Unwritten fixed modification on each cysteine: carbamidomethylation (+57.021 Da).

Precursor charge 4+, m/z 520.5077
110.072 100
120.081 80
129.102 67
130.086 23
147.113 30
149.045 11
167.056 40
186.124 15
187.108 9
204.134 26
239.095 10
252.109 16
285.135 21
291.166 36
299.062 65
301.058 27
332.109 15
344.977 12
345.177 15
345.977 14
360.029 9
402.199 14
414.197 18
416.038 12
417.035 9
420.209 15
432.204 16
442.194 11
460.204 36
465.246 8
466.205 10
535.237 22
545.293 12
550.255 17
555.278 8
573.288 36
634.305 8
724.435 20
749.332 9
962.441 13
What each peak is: 147.113 y1, 204.134 y2, 291.166 y3, 420.209 y4, 535.237 y5, 634.305 y6, 749.332 y7, 962.441 y9, 550.255 y10^2+, 345.177 b3, 460.204 b4, 573.288 b5, 129.102 y1-H2O, 130.086 y1-NH3, 186.124 y2-H2O, 187.108 y2-NH3, 402.199 y4-H2O, 442.194 b4-H2O, 555.278 b5-H2O, 545.293 a5, 252.109 internal HN, 285.135 internal FH, 332.109 internal TDD, 432.204 internal FFH, 466.205 internal HNVN[Deamidated], 110.072 Imm-H, 120.081 Imm-F
Interpretation: KTDDIIFFHNVN[Deamidated]VDESGK (85%); else KTDDIIFFHN[Deamidated]VNVDESGK (10%)
Positional isomers that this scan does not fully resolve.
Precursor mass error: +2.9 ppm; Source protein: Odorant binding protein I f (Obp1f, Q9QYU9); Location: 109-126; Taxon: Rattus norvegicus; Neutral mass: 2078.002 Da; Order taken from the database: K1-D3, I6-F8, N10-V11

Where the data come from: Origin (species): Rattus norvegicus. Recorded for this sample: method: nanoLC-MS/MS, data-dependent acquisition, label-free. Digestion: trypsin.